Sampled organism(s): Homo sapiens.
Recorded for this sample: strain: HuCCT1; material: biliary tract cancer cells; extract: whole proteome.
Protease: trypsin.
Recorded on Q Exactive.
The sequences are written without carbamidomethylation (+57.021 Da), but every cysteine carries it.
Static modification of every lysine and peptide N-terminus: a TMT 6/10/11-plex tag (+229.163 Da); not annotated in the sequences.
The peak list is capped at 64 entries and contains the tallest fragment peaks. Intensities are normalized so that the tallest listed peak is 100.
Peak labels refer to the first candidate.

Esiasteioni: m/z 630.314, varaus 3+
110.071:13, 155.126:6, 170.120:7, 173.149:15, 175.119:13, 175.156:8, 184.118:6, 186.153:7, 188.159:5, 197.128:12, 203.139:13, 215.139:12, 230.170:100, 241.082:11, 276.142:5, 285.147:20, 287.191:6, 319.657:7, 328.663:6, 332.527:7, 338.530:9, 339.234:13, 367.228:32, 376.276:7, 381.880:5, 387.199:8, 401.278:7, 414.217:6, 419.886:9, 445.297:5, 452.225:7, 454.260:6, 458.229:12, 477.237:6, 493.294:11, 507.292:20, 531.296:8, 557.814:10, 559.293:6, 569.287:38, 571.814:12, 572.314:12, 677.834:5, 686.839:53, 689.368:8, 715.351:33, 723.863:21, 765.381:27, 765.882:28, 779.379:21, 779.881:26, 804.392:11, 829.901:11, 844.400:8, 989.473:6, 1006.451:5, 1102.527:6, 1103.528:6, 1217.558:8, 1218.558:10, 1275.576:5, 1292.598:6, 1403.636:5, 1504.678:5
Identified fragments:
ion	m/z
y2	203.139
b1	367.228
b1^2	184.118
b2	454.260
b3	569.287
b3^2	285.147
b4^2	328.663
b5^2	507.292
b6^2	571.814
b8^2	686.839
b9^2	715.351
b10^2	779.379
b3-18^2	276.142
b4-18^2	319.657
b8-18^2	677.834
a1	339.234
internal DSKE	689.368
imm. H	110.071
cleaved tag	230.170
b6^2 isotope	572.314
b10^2 isotope	779.881
Sequence: HSDSKEDDGQEIA [firm, 99%]
Mods: only the fixed ones; Calculated mass: 1887.9216 Da; Explained intensity: 53%; Backbone bonds with an ion: 10 of 12; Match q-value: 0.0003; Protein: CD276 antigen (CD276, Q5ZPR3); Organism: Homo sapiens; Precursor neutral mass: 1887.920 Da